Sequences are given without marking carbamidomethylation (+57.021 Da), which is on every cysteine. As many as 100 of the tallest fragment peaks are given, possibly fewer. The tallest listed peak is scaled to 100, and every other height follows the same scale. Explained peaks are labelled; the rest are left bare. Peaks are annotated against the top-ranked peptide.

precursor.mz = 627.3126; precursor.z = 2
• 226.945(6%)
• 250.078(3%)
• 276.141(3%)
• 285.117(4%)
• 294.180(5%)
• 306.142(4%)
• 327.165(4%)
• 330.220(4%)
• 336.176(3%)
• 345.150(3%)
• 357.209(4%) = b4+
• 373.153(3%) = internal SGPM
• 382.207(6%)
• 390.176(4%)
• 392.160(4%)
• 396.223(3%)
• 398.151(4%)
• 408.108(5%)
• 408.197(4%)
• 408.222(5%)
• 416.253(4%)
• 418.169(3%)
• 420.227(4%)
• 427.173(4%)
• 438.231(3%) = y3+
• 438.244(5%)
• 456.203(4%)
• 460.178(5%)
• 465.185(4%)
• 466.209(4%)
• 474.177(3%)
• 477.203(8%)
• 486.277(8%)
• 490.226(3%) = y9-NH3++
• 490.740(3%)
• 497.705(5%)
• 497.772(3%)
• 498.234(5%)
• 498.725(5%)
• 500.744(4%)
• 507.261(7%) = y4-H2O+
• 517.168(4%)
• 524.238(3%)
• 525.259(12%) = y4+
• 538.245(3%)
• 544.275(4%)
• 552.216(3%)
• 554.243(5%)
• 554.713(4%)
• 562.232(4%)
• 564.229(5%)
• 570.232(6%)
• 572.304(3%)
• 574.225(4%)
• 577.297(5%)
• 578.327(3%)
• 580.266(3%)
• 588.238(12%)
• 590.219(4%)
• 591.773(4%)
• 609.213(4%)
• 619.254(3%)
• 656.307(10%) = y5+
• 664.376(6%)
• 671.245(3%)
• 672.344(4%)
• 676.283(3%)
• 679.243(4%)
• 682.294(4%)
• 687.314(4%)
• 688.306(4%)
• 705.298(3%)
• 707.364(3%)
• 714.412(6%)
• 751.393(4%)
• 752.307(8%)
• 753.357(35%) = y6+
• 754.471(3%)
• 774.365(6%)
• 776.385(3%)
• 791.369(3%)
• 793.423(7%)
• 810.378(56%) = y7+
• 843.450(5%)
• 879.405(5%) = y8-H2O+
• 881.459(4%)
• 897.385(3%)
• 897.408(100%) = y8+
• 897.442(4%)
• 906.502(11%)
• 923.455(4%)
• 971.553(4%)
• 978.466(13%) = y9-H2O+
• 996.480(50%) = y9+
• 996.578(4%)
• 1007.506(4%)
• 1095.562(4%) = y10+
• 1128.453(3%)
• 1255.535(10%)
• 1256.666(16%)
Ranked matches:
1) TGVVSGPMSQYK, 0.99
Theoretical neutral mass: 1252.6122 Da
Mass error: -1.2 ppm
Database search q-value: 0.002
Measured neutral mass: 1252.611 Da
Residues the ladder does not order: T1-G2, Q10-K12

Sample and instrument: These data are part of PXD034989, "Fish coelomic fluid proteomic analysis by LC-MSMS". enzyme=trypsin. MS used: timsTOF Pro.